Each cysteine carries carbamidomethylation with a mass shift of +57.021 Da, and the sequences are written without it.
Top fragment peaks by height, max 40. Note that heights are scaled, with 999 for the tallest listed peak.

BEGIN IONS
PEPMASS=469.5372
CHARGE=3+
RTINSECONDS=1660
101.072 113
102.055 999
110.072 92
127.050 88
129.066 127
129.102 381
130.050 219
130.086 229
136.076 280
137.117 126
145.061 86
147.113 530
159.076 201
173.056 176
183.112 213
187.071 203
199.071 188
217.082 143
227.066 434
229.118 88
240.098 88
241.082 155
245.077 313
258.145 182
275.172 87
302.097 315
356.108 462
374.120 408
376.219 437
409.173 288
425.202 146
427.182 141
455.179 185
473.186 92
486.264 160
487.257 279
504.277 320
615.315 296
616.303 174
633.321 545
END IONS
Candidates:
1. EDEVDGEEQTQK (confidence 0.99)
PTMs: none; Theoretical neutral mass: 1405.5845 Da; Backbone bonds with an ion: 8 of 11; Protein match: Craniofacial development protein 1 (CFDP1, Q9UEE9); Protein positions: 36-47; Stretches of unproven order: E1-D2, D5-E7
Fragment ions:
- 101.072: imm(Q)
- 102.055: a1
- 129.102: y1-H2O
- 130.086: y1-NH3
- 145.061: int. DG-CO
- 147.113: y1
- 159.076: int. GE-CO
- 173.056: int. DG
- 187.071: int. GE
- 217.082: a2
- 227.066: b2-H2O
- 229.118: int. EV
- 245.077: b2
- 258.145: y2-NH3
- 275.172: y2
- 302.097: int. DGE
- 356.108: b3-H2O
- 374.120: b3
- 376.219: y3
- 455.179: b4-H2O
- 473.186: b4
- 486.264: y4-H2O
- 504.277: y4
- 615.315: y5-H2O
- 633.321: y5

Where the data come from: Taxon: Homo sapiens. The sample: material: prostate tissue, FFPE radical prostatectomy; extract: whole cell protein extract, FASP digest; method: super-SILAC spike-in, SAX fractionation, Q Exactive. Digestion protease: trypsin. Tandem mass spectra were obtained by HCD.